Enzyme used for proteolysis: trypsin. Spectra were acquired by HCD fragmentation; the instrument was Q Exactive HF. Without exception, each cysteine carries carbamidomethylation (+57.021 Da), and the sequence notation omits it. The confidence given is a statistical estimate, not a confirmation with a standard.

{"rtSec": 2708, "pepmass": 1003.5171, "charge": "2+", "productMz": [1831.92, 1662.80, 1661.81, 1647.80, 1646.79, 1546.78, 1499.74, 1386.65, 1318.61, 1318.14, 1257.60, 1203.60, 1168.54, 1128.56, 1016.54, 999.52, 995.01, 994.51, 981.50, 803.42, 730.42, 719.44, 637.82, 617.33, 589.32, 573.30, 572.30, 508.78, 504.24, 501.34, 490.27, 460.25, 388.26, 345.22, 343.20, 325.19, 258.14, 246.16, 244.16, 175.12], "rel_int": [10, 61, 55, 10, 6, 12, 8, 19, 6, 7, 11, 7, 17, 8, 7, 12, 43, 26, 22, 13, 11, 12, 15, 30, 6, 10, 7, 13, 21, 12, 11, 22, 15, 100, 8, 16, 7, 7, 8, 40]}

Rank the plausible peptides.
* LTQFLEEEGRTLEDVAR: very strong, 99%

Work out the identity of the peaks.
y1+ (175.12), y2+ (246.16), y3+ (345.22), y4+ (460.25), y7+ (803.42), y9+ (1016.54), y9++ (508.78), y10++ (573.30), y11++ (637.82), b3+ (343.20), b4+ (490.27), b10+ (1203.60), b13+ (1546.78), b14+ (1661.81), b16+ (1831.92), y9-NH3+ (999.52), y10-NH3+ (1128.56), y11-NH3+ (1257.60), y12-NH3+ (1386.65), y13-NH3+ (1499.74), y14-NH3+ (1646.79), b3-H2O+ (325.19), parent-H2O++ (994.51), parent-NH3++ (995.01), y14-NH3+ isotope (1647.80), b14+ isotope (1662.80)

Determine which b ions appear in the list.
b3, b4, b10, b13, b14 and b16.

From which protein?
Coiled-coil domain-containing protein 8 (CCDC8, Q9H0W5), residues 41 to 57.

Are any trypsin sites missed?
1 left uncut: after R10.

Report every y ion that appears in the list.
y1, y2, y3, y4, y7, y9, y10 and y11.